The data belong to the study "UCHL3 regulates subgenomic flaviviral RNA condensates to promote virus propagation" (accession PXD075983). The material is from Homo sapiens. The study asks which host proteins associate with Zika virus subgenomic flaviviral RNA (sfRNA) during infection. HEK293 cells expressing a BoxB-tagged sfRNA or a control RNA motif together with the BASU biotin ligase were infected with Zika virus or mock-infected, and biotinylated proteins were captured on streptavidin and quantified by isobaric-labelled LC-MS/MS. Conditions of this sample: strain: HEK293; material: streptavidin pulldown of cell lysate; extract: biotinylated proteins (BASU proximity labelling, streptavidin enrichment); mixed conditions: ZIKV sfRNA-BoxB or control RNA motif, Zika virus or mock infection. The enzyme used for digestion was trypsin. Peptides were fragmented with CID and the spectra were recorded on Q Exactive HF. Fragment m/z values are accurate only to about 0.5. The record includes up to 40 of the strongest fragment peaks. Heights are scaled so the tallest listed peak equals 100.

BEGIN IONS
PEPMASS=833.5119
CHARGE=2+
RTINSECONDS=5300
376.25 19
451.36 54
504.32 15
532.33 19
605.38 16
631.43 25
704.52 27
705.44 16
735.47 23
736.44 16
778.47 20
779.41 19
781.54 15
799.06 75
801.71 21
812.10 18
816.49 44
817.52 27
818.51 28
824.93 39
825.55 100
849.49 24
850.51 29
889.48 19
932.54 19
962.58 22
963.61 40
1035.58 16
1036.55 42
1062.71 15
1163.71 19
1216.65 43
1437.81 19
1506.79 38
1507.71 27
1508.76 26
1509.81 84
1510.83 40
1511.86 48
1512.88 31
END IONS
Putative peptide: (+304.21)-AQTVLNGNLK(+304.21) (very high)
Modified residues: a TMTpro tag on the N-terminus and a TMTpro tag on K10 | Formula: C61[13C]14H130N16[15N]4O21 | Monoisotopic mass: 1665.0070 Da | Precursor mass error: +1.3 ppm | Explained intensity: 21% | Bonds covered: 7 of 9 | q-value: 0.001 | Protein's organism: Homo sapiens | Residues the ladder does not order: G7-L9
Peak labels:
b1	376.25
y1	451.36
b2	504.32
b3	605.38
b4	704.52
y4	735.47
b5	817.52
precursor-H2O 2+	824.93
y5	849.49
y6	962.58